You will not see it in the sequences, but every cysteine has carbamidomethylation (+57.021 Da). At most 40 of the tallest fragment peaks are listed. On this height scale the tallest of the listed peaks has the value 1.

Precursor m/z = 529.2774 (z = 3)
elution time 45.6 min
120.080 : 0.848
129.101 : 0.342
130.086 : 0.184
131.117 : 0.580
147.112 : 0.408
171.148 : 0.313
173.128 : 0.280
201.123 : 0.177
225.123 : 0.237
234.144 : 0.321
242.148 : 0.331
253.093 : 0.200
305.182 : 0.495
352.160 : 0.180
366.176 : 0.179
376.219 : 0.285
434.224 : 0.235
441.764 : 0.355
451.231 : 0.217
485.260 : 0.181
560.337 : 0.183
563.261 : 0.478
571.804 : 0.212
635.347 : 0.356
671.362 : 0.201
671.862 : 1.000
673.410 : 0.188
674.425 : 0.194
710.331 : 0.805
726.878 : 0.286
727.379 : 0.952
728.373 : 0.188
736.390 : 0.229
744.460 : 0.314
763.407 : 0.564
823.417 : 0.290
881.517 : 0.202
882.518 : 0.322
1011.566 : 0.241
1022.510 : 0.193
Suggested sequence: VVN(deam)HIAQLFEEASK
Posterior probability: 0.95
Molecular formula: C71H112N18O23; Calculated mass: 1584.8148 Da; Precursor error: -2.8 ppm; Bond coverage: 10 of 13; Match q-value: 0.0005; Species: Caenorhabditis elegans; Precursor neutral mass: 1584.810 Da; Order taken from the database: V1-H4
Peak annotations: 120.080 (immonium F), 710.331 (y6+), 763.407 (b7+), 305.182 (y3+), 563.261 (y5+), 147.112 (y1+), 635.347 (b6+), 129.101 (y1-H2O+), 242.148 (internal-QL), 234.144 (y2+), 171.148 (a2+), 823.417 (y7+), 434.224 (y4+), 451.231 (b4+), 253.093 (internal-N(deam)H), 1022.510 (y9+), 130.086 (y1-NH3+), 352.160 (internal-VN(deam)H), 366.176 (internal-N(deam)HI)

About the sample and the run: The sample analysed here came from Caenorhabditis elegans. Sample conditions: material: embryos; treatment: heat stress (26 °C); extract: GFP-Trap immunoprecipitation. The sample was digested using trypsin. Peptides were fragmented with HCD and the spectra were recorded on Orbitrap Exploris 480.